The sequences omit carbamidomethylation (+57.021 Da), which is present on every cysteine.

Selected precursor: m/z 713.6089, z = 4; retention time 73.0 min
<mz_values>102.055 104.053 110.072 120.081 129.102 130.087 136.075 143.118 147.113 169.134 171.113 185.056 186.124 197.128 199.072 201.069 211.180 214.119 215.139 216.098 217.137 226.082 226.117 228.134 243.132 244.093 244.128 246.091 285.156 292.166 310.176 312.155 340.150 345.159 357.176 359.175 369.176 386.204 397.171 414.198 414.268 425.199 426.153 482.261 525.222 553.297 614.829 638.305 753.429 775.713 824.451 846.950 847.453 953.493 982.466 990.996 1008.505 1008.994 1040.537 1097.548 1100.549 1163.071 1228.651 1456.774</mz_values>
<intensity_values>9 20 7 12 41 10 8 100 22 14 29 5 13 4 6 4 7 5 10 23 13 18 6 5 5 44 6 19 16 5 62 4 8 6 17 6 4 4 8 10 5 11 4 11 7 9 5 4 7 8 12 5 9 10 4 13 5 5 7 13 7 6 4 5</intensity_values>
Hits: {"GLNELMNVCQHVLDKFEASIKDYK": "near certain"}
Calculated monoisotopic mass: 2850.4044 Da
Precursor error: +0.7 ppm
Matched intensity: 84%
Protein match: DNA-directed RNA polymerases I and III subunit RPAC2 (POLR1D, P0DPB6)
Position in protein: 99-122
Precursor neutral mass: 2850.406 Da
Peak identities: 102.06 = imm(E) | 104.05 = imm(M) | 110.07 = imm(H) | 120.08 = imm(F) | 129.10 = y1-H2O | 130.09 = y1-NH3 | 136.08 = imm(Y) | 143.12 = a2 | 147.11 = y1 | 171.11 = b2 | 186.12 = internal NV-CO | 214.12 = internal NV | 215.14 = internal EL-CO | 216.10 = internal NE-CO | 226.08 = internal NE-H2O | 228.13 = internal LN | 243.13 = internal EL | 244.09 = internal NE | 244.13 = internal DK | 246.09 = internal MN | 285.16 = b3 | 292.17 = y2-H2O | 310.18 = y2 | 345.16 = internal MNV | 357.18 = internal LNE | 359.18 = internal LMN | 386.20 = a4 | 397.17 = b4-NH3 | 414.20 = b4 | 425.20 = y3 | 426.15 = internal CQH | 525.22 = internal VCQH | 553.30 = y4 | 614.83 = y10²⁺ | 775.71 = y19³⁺ | 824.45 = y7 | 846.95 = y14²⁺ | 847.45 = y14²⁺ 13C | 953.49 = y8 | 991.00 = y16²⁺ | 1040.54 = y17²⁺ | 1097.55 = y18²⁺ | 1163.07 = y19²⁺ | 1228.65 = y10 | 1456.77 = y12

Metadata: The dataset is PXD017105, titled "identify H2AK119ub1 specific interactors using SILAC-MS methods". Source species: Homo sapiens. The peptides come from proteins digested with trypsin. The measurements used Q Exactive as the mass spectrometer and HCD for fragmentation.